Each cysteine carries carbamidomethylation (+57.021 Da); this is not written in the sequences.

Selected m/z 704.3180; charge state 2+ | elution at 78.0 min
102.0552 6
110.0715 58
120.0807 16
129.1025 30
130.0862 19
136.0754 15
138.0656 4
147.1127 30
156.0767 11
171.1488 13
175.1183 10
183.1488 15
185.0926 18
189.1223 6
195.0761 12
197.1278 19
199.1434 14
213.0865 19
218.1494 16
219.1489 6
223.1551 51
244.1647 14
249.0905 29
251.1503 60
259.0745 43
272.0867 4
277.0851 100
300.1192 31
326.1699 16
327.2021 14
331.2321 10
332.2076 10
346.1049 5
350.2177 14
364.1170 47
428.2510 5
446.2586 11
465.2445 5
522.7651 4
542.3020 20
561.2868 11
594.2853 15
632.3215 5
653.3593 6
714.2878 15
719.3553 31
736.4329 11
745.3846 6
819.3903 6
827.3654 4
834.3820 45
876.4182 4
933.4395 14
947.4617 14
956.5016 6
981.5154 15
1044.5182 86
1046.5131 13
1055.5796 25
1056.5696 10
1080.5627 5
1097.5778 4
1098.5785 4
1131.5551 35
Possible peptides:
1. M[Oxidation]ESPIDSADDLAK - 99%
Cleavages seen: 11 of 12
Measured neutral mass: 1406.621 Da
Peaks accounted for:
- 102.0552: E immonium
- 129.1025: y(1)-H2O
- 130.0862: y(1)-NH3
- 147.1127: y(1)
- 185.0926: SP internal
- 213.0865: b(2)-CH4SO
- 218.1494: y(2)
- 249.0905: a(2)
- 259.0745: b(2)-H2O
- 277.0851: b(2)
- 300.1192: b(3)-CH4SO
- 326.1699: PID internal
- 331.2321: y(3)
- 346.1049: b(3)-H2O
- 364.1170: b(3)
- 428.2510: y(4)-H2O
- 446.2586: y(4)
- 522.7651: y(10)²⁺
- 561.2868: y(5)
- 632.3215: y(6)
- 719.3553: y(7)
- 834.3820: y(8)
- 947.4617: y(9)
- 1044.5182: y(10)
- 1131.5551: y(11)

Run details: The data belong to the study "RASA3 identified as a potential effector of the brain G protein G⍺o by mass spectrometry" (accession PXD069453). Origin (species): Mus musculus. Sample conditions: material: whole brain lysate immunoprecipitate; treatment: control IgG IP; extract: gel plug in-gel tryptic digest. The proteins underwent trypsin digestion. Instrument | Q Exactive Plus.